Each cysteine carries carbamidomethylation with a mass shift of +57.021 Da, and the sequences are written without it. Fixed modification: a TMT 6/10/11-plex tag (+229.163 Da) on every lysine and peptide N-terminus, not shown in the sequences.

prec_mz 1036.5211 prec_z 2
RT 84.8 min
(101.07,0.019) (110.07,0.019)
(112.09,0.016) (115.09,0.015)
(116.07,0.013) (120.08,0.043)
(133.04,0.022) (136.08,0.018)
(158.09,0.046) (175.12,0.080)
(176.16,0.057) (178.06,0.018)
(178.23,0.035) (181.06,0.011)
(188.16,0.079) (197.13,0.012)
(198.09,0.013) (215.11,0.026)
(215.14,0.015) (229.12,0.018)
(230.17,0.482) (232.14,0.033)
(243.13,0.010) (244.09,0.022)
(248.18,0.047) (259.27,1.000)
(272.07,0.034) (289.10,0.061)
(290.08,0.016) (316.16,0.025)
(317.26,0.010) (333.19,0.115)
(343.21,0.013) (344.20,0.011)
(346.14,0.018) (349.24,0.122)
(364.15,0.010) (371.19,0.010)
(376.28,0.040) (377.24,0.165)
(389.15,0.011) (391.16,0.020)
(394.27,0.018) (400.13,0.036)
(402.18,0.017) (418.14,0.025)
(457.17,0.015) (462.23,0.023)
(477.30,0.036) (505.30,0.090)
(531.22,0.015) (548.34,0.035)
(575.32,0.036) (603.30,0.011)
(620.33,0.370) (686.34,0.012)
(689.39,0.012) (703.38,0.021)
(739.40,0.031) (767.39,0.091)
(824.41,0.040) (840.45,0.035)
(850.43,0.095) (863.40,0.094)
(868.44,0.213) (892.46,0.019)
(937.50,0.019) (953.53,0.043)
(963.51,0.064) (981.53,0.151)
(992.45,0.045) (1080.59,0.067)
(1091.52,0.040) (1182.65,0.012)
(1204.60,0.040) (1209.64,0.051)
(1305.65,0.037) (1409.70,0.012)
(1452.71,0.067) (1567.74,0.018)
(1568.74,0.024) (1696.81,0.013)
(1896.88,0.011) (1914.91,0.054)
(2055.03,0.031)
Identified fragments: 175.12 is y1, 232.14 is y2, 333.19 is y3, 462.23 is y4, 575.32 is y5, 703.38 is y6, 863.40 is y7, 992.45 is y8, 1091.52 is y9, 1204.60 is y10, 1305.65 is y11, 1452.71 is y12, 1567.74 is y13, 377.24 is b1, 505.30 is b2, 620.33 is b3, 767.39 is b4, 868.44 is b5, 981.53 is b6, 1080.59 is b7, 1209.64 is b8, 158.09 is y1-17, 215.11 is y2-17, 316.16 is y3-17, 686.34 is y6-17, 603.30 is b3-17, 850.43 is b5-18, 963.51 is b6-18, 349.24 is a1, 477.30 is a2, 739.40 is a4, 840.45 is a5, 953.53 is a6, 197.13 is int. TL-18, 215.14 is int. TL, 229.12 is int. VE, 243.13 is int. LE, 244.09 is int. QD, 272.07 is int. EC-18, 289.10 is int. CQ, 290.08 is int. EC, 346.14 is int. DFT-18, 364.15 is int. DFT, 371.19 is int. QLE, 389.15 is int. VEC, 391.16 is int. QDF, 400.13 is int. ECQ-18, 402.18 is int. CQL, 418.14 is int. ECQ, 531.22 is int. ECQL, 101.07 is imm Q, 112.09 is imm R-17, 120.08 is imm F, 133.04 is imm C(cam), 230.17 is tag ion, 1568.74 is y13 M+1
Leading candidate: FQDFTLVECQLETGR (0.99)
Mods: only the fixed ones | Mass error: +1.4 ppm | Explained intensity: 66% | Bond coverage: 14 of 14 | Protein match: Uncharacterized RNA pseudouridine synthase YlyB (ylyB, Q45480) | Location: 218-232 | Protein's organism: Bacillus subtilis | Residues the ladder does not order: none

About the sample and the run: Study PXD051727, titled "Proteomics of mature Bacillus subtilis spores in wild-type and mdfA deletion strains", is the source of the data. Organism: Bacillus subtilis PY79. Sample conditions: strain: PY79; material: mature spores; extract: high pH reversed-phase peptide fraction; fraction: 4. Digested with trypsin. Instrument for these spectra: Orbitrap Fusion.